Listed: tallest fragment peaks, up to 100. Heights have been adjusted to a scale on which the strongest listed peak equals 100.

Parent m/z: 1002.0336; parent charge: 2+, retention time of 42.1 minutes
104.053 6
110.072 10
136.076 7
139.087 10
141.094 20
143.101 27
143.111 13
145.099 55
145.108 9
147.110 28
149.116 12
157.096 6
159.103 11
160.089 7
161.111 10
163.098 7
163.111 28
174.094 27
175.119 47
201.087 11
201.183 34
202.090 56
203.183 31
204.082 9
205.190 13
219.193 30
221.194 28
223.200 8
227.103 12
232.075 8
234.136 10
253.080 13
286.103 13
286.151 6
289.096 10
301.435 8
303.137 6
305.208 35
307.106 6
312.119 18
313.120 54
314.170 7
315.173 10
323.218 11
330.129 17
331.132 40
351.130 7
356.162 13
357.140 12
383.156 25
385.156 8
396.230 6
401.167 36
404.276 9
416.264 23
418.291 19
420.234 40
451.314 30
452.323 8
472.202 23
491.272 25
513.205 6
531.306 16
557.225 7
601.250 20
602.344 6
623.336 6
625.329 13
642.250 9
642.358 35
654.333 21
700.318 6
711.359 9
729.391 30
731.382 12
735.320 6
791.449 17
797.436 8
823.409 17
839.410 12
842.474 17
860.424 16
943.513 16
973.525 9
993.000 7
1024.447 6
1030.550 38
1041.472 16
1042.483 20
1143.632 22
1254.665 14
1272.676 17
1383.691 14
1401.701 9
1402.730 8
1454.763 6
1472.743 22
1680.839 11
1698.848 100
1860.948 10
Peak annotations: 175.119 -> y1 +R, 416.264 -> y3 +LQ, 642.358 -> y5 +PE, 729.391 -> y6 +S, 842.474 -> y7 +L, 943.513 -> y8 +T, 1030.550 -> y9 +S, 1143.632 -> y10 +I, 1272.676 -> y11 +E, 1401.701 -> y12 +E, 1472.743 -> y13 +A, 531.306 -> b2 +[iTRAQ8plex]-PE, 602.344 -> b3 +A, 731.382 -> b4 +E, 860.424 -> b5 +E, 973.525 -> b6 +I, 286.151 -> y2-NH3, 625.329 -> y5-NH3, 1254.665 -> y11-H2O, 1383.691 -> y12-H2O, 1454.763 -> y13-H2O, 312.119 -> int EAE-H2O, 330.129 -> int EAE
Peptide: [iTRAQ8plex]-PEAEEISTLSPELQR
Probability: 99%
PTMs: an iTRAQ 8-plex tag on the N-terminus | Monoisotopic mass: 2002.0526 Da | Error: +0.0 ppm | Intensity explained: 24% | Backbone bonds with an ion: 11 of 14 | Organism: Penaeus vannamei | Order not shown by the fragments: P1-E2, P11-E12, L13-Q14

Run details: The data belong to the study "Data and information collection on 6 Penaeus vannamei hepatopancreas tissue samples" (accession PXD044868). Material from Penaeus vannamei was analysed. The proteins underwent trypsin digestion. Instrument | Q Exactive HF.